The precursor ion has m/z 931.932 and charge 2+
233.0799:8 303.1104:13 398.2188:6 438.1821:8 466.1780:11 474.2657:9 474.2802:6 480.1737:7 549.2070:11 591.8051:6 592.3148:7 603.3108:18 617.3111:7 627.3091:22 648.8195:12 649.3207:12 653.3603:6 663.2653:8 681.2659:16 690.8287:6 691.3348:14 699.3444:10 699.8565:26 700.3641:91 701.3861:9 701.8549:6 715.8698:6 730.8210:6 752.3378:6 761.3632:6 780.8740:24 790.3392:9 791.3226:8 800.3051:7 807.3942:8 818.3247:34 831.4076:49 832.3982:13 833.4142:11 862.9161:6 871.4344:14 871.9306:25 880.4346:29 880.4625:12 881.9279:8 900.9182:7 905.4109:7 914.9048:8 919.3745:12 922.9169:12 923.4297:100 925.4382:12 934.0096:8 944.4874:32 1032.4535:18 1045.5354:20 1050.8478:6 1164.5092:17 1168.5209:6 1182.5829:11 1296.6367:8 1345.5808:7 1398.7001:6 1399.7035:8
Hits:
1) AC[+57.0215]AYTNHTLMPEAVER 99%
Formula: C78H123N23O26S2 | Precursor neutral mass: 1861.849 Da
What each peak is: {"p-NH3++": 923.43, "y_6": 700.36, "y_7": 831.41, "b_7": 818.32, "y_8": 944.49, "y_13++": 780.87, "y_9": 1045.54, "b_9": 1032.45, "y_5": 603.31, "b_6": 681.27, "b_3": 303.11, "y_11++": 648.82, "y_11++ isotope": 649.32, "p-H2O++": 922.92, "b_8": 919.37, "y_10": 1182.58, "b_5-H2O": 549.21, "b_4": 466.18, "y_12++": 699.34, "y_4": 474.27, "b_6-H2O": 663.27, "a_4": 438.18, "y_14-H2O++": 807.39, "y_11": 1296.64, "b_7-H2O": 800.31, "y_10++": 591.81, "y_12-NH3++": 690.83, "b_13++": 730.82}

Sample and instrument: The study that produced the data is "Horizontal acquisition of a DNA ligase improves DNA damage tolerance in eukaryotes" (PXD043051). Sample organism: Adineta vaga. Conditions of this sample: material: whole animal soluble protein extract. Digestion enzyme: trypsin. The mass spectrometer used for acquisition was timsTOF Pro.